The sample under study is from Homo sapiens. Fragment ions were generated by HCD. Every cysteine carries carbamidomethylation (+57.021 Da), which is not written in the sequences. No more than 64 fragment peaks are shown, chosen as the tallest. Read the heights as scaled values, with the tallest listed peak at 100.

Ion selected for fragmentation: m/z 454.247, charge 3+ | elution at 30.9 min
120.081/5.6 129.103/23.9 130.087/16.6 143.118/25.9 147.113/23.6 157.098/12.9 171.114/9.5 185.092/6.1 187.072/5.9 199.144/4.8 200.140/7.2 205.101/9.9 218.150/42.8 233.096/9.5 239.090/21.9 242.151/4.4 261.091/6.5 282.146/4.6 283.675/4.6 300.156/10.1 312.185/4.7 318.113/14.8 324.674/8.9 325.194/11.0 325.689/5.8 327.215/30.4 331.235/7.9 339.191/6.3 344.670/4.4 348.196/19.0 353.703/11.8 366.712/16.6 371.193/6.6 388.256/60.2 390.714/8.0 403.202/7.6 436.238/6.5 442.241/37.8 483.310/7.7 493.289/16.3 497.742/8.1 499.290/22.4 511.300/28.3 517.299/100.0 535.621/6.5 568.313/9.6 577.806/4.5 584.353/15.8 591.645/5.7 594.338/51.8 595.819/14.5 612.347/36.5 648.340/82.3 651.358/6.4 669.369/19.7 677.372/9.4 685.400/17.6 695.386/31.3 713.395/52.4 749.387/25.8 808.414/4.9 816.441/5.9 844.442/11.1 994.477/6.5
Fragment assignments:
y1 147.113
y2 218.150
y3 331.235
y4 388.256
y5 517.299
y6 648.340
y6 2+ 324.674
y7 749.387
y11 2+ 595.819
b2 171.114
b3 327.215
b5 511.300
b6 612.347
b7 713.395
b8 844.442
y1-H2O 129.103
y1-NH3 130.087
y2-H2O 200.140
y5-H2O 499.290
b5-H2O 493.289
b6-H2O 594.338
b7-H2O 695.386
b7-H2O 2+ 348.196
a2 143.118
a6 584.353
a7 685.400
a8 816.441
int(PS-CO) 157.098
int(PS) 185.092
int(EG) 187.072
int(TM-CO) 205.101
int(TM) 233.096
int(GLA) 242.151
int(ME) 261.091
int(EGL-H2O) 282.146
int(EGL) 300.156
int(MEG) 318.113
int(EGLA) 371.193
int(RPST) 442.241
Assignment: GIRPSTTMEGLAK
Conf.: near certain, 99%
PTMs: none; Molecular formula: C57H101N17O19S; Explained intensity: 81%; Protein match: 3-ketoacyl-CoA thiolase, peroxisomal (ACAA1, P09110); Position in protein: 247-259; Protein's organism: Homo sapiens; Observed mass: 1359.719 Da; Stretches of unproven order: G1-I2, P4-S5